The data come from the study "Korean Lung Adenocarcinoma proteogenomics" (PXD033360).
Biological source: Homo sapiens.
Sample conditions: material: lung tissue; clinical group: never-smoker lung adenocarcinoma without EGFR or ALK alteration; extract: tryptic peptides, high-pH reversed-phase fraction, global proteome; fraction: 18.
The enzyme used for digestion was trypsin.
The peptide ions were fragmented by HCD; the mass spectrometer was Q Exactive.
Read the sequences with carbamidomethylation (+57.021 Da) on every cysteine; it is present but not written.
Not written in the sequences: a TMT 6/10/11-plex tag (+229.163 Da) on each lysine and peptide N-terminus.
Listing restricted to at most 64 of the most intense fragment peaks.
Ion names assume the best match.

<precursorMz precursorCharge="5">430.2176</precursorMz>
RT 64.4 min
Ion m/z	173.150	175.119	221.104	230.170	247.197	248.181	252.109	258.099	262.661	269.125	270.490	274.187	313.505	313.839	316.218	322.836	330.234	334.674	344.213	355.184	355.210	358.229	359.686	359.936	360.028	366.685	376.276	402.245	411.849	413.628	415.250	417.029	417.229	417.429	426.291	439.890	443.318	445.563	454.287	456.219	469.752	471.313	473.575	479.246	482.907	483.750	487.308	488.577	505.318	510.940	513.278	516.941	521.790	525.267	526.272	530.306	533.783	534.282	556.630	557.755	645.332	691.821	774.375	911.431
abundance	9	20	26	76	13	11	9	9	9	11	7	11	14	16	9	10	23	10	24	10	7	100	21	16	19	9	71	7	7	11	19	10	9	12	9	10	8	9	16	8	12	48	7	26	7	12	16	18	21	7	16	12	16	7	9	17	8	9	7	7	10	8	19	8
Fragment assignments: {"y1 +R": 175.119, "y2 +V": 274.187, "y3 +Q": 402.245, "y4 +Q": 530.306, "y5 +D": 645.332, "y6 +E": 774.375, "y7 +H": 911.431, "y7++": 456.219, "b1 +Q": 358.229, "b2 +L": 471.313, "y4-NH3": 513.278, "b2-NH3": 454.287, "a1": 330.234, "a2": 443.318, "intact tag": 230.170}
Rank 1: QLVMNHM[+15.9949]HHEDQQVR [45%] or QLVM[+15.9949]NHMHHEDQQVR [45%]
From protein: V-type proton ATPase subunit H (ATP6V1H, Q9UI12)